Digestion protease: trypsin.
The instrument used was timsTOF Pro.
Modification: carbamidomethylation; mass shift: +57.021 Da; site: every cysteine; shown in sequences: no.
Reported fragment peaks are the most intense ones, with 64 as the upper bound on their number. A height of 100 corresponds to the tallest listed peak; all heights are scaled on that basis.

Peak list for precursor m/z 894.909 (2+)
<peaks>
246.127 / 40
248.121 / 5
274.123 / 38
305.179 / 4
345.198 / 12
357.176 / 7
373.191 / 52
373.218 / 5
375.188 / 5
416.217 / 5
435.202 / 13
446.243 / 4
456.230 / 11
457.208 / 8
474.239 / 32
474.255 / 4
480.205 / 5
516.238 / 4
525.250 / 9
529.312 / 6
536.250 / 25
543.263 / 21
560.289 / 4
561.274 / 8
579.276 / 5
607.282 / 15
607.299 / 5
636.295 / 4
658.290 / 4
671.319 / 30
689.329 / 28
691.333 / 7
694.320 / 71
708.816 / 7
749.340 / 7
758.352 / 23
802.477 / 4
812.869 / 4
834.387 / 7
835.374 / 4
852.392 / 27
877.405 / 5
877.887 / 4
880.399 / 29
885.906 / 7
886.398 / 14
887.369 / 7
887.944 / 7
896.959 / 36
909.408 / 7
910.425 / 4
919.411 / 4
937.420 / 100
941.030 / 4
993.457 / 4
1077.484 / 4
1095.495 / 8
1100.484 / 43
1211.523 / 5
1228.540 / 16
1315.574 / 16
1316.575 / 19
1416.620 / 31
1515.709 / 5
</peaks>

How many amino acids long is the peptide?
The peptide is 15 residues long.

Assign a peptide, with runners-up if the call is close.
CIVTSQYGWSATMER
Estimated probability: 0.99

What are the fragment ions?
- a2+, 246.127
- b2+, 274.123
- a3+, 345.198
- b3+, 373.191
- int. VTSQ, 416.217
- y3+, 435.202
- a4+, 446.243
- b4-H2O+, 456.230
- b4+, 474.239
- y4+, 536.250
- b5-H2O+, 543.263
- b5+, 561.274
- y5+, 607.282
- y11++, 658.290
- b6-H2O+, 671.319
- b6+, 689.329
- y6+, 694.320
- y12++, 708.816
- y13-H2O++, 749.340
- y13++, 758.352
- b7-H2O+, 834.387
- b7-NH3+, 835.374
- b7+, 852.392
- y7+, 880.399
- p-H2O++, 885.906
- p-NH3++, 886.398
- b8+, 909.408
- y8-H2O+, 919.411
- y8+, 937.420
- b9-H2O+, 1077.484
- b9+, 1095.495
- y9+, 1100.484
- y10-NH3+, 1211.523
- y10+, 1228.540
- y11+, 1315.574
- y11+ 13C, 1316.575
- y12+, 1416.620

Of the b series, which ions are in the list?
b2, b3, b4, b5, b6, b7, b8 and b9.

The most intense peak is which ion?
m/z 937.420 corresponds to y8+, i.e. the last 8 residues (GWSATMER), charge 1+.

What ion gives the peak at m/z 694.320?
That peak, m/z 694.320, is y6+: the last 6 residues (SATMER), charge 1+.

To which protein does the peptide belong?
Hsp82 (B3G402), residues 592 to 606; number of other genes with the same peptide: 10.